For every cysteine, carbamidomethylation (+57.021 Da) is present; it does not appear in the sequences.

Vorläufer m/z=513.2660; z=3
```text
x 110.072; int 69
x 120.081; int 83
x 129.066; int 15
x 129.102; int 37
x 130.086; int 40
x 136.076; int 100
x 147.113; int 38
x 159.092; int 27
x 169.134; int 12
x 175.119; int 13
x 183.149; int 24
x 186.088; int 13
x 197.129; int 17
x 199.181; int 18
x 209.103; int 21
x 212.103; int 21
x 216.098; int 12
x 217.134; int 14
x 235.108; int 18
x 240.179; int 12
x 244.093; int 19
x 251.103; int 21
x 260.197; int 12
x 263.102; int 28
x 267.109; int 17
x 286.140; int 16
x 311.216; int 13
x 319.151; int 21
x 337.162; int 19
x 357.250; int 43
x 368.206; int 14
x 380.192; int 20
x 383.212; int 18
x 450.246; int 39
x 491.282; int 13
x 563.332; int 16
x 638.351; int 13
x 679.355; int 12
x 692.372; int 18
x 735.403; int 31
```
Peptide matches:
1) MNEQWLEHLPLK	0.90
Formula: C70H108N18O19S; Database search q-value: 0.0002; Measured neutral mass: 1536.776 Da; Stretches of unproven order: M1-L9
Peak identities:
```text
x 110.072; int 69; annotation H immonium
x 120.081; int 83; annotation unknown
x 129.066; int 15; annotation unknown
x 129.102; int 37; annotation y1-H2O
x 130.086; int 40; annotation y1-NH3
x 136.076; int 100; annotation unknown
x 147.113; int 38; annotation y1
x 159.092; int 27; annotation W immonium
x 169.134; int 12; annotation unknown
x 175.119; int 13; annotation unknown
x 183.149; int 24; annotation unknown
x 186.088; int 13; annotation unknown
x 197.129; int 17; annotation unknown
x 199.181; int 18; annotation unknown
x 209.103; int 21; annotation unknown
x 212.103; int 21; annotation unknown
x 216.098; int 12; annotation unknown
x 217.134; int 14; annotation unknown
x 235.108; int 18; annotation unknown
x 240.179; int 12; annotation unknown
x 244.093; int 19; annotation unknown
x 251.103; int 21; annotation unknown
x 260.197; int 12; annotation y2
x 263.102; int 28; annotation unknown
x 267.109; int 17; annotation unknown
x 286.140; int 16; annotation unknown
x 311.216; int 13; annotation unknown
x 319.151; int 21; annotation unknown
x 337.162; int 19; annotation unknown
x 357.250; int 43; annotation y3
x 368.206; int 14; annotation unknown
x 380.192; int 20; annotation internal-LEH
x 383.212; int 18; annotation unknown
x 450.246; int 39; annotation unknown
x 491.282; int 13; annotation unknown
x 563.332; int 16; annotation unknown
x 638.351; int 13; annotation y10-NH3(2+)
x 679.355; int 12; annotation unknown
x 692.372; int 18; annotation unknown
x 735.403; int 31; annotation unknown
```

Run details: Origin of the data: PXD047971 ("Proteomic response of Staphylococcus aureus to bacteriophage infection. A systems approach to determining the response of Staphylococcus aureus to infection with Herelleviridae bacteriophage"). The origin of the sample is Staphylococcus aureus. Sample details: strain: SA191REV (sequence type 239); material: cells; medium: LB. The protease used was trypsin. Analysis was carried out on Q Exactive HF.